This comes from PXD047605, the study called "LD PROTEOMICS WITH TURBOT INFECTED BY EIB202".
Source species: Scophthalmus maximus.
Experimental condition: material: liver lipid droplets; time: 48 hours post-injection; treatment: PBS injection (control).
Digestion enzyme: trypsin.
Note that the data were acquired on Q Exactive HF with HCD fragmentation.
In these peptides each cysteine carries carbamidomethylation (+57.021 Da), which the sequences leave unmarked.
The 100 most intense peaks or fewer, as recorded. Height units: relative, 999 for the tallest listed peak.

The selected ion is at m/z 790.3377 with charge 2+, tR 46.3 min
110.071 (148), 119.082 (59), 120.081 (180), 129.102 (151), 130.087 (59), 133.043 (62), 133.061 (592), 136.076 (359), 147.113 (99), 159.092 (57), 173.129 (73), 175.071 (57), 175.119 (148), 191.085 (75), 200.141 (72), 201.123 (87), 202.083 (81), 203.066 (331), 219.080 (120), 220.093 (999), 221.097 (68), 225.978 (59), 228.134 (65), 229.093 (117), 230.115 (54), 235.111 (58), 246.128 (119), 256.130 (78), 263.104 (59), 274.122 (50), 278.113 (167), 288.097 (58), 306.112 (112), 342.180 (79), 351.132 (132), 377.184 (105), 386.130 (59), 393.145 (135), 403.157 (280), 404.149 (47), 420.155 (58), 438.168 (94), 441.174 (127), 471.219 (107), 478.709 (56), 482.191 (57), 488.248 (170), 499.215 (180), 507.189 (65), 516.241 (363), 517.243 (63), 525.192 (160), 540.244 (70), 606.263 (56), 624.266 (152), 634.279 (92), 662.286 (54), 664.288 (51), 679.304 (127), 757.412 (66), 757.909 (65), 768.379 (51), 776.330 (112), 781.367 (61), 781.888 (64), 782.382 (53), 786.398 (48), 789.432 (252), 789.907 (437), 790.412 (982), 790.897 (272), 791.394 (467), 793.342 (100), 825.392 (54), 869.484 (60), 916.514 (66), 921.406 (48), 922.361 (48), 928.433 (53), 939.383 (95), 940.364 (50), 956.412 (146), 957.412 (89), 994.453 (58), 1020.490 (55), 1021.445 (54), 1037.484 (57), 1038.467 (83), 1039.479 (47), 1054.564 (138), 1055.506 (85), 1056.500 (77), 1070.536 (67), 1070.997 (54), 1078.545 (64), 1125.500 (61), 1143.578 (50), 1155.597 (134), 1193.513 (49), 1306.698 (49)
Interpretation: SSNNIYNYVSSMSN - very strong
Explained intensity: 48%
Backbone bonds with an ion: 11 of 13
Precursor neutral mass: 1578.661 Da
Termini: one end was not made by the enzyme
Fragment ions:
* 133.06 = y1
* 136.08 = Y immonium
* 175.07 = b2
* 191.09 = int SM-CO
* 200.14 = int NI-CO
* 202.08 = y2-H2O
* 203.07 = y2-NH3
* 219.08 = int SM
* 220.09 = y2
* 221.10 = y2 isotope
* 228.13 = int NI
* 229.09 = int NN
* 278.11 = int YN
* 306.11 = int SSM
* 342.18 = int NNI
* 351.13 = y3
* 377.18 = int NYV
* 386.13 = b4-NH3
* 393.15 = int SSMS
* 403.16 = b4
* 420.16 = y4-H2O
* 438.17 = y4
* 441.17 = int YNY
* 488.25 = a5
* 499.22 = b5-NH3
* 507.19 = y5-H2O
* 516.24 = b5
* 517.24 = b5 isotope
* 525.19 = y5
* 540.24 = int YNYV
* 624.27 = y6
* 679.30 = b6
* 793.34 = b7
* 939.38 = b8-NH3
* 956.41 = b8
* 957.41 = b8 isotope